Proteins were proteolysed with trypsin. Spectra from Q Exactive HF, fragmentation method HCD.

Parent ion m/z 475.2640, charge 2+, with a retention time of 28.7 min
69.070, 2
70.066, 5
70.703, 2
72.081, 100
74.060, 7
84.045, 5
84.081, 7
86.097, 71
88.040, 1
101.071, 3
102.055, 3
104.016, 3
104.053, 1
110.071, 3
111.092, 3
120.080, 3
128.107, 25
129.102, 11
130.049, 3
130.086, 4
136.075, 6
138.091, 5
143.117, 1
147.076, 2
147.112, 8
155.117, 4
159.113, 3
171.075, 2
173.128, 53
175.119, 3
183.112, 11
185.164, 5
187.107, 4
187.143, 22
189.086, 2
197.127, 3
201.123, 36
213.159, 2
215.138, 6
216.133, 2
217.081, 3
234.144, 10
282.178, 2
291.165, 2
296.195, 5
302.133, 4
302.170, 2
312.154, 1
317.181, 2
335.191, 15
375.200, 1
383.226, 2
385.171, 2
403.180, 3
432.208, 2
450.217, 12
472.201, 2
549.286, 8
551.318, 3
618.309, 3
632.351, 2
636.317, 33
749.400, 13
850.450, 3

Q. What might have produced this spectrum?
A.
1. VTISVDTSK (near certain)

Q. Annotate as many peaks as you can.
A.
72.081,Imm-V
86.097,Imm-L/I
173.128,a2
201.123,b2
636.317,y6
187.143,int TI-CO
335.191,y3
749.400,y7
450.217,y4
183.112,b2-H2O
129.102,y1-H2O
234.144,y2
147.112,y1
549.286,y5
74.060,Imm-T
84.081,Imm-K-NH3
215.138,int TI
296.195,b3-H2O
302.133,int SVD
187.107,int SV
130.086,y1-NH3
217.081,int DT
850.450,y8
618.309,y6-H2O
197.127,int TI-H2O
159.113,int SV-CO
403.180,int SVDT
216.133,y2-H2O
432.208,y4-H2O
189.086,int TS
302.170,int TIS
383.226,b4-H2O
171.075,int TS-H2O
317.181,y3-H2O
88.040,Imm-D
375.200,y7 2+

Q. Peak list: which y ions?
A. y1, y2, y3, y4, y5, y6, y7 and y8.